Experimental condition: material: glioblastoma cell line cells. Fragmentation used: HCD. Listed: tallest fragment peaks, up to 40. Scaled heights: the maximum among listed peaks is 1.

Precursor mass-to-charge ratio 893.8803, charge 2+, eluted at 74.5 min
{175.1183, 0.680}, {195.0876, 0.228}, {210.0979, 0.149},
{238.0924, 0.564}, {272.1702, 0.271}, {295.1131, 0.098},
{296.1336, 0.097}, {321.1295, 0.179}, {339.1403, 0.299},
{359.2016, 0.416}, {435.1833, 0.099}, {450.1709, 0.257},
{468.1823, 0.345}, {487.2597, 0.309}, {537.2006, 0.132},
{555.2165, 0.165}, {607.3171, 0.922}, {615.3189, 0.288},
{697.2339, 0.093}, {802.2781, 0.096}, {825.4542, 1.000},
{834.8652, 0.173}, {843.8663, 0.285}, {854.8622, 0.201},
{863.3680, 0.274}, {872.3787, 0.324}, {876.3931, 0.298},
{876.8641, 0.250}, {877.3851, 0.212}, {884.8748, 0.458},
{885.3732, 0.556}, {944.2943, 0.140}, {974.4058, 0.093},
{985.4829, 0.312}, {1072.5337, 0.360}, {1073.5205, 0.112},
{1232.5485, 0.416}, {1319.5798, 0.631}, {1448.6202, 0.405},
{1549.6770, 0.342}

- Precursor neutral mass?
  1785.746 Da, found by subtracting 1.00728 from the m/z and multiplying the difference by 2.

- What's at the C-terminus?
  Arginine, i.e. R.

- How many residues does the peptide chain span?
  15 amino acid residues.

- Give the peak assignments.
  y1 +R at 175.1183, y2 +P at 272.1702, y3 +S at 359.2016, y4 +Q at 487.2597, y5 +Q at 615.3189, y7 +PL at 825.4542, y8 +C[Carbamidomethyl] at 985.4829, y10 +C[Carbamidomethyl]S at 1232.5485, y11 +S at 1319.5798, y12 +E at 1448.6202, y13 +T at 1549.6770, y14++ +H at 843.8663, b2 +[Carbamyl]-GH at 238.0924, b3 +T at 339.1403, b4 +E at 468.1823, b5 +S at 555.2165, b7 +C[Carbamidomethyl]S at 802.2781, y14-H2O++ at 834.8652, b3-H2O at 321.1295, b4-H2O at 450.1709, b5-H2O at 537.2006, b6-H2O at 697.2339, b8-H2O at 944.2943, a2 at 210.0979, p-H2O++ at 884.8748, p-NH3++ at 885.3732

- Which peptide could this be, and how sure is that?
  [Carbamyl]-GHTESC[Carbamidomethyl]SC[Carbamidomethyl]PLQQSPR
Assignment confidence: confident, 99%

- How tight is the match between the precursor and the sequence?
  Using the theoretical m/z of 893.8834, one obtains an error of -3.5 ppm.

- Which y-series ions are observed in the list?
  y1, y2, y3, y4, y5, y7, y8, y10, y11, y12, y13 and y14.

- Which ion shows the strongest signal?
  Ion y7 is the peak at m/z 825.4542: the last 7 residues (PLQQSPR), charge 1+.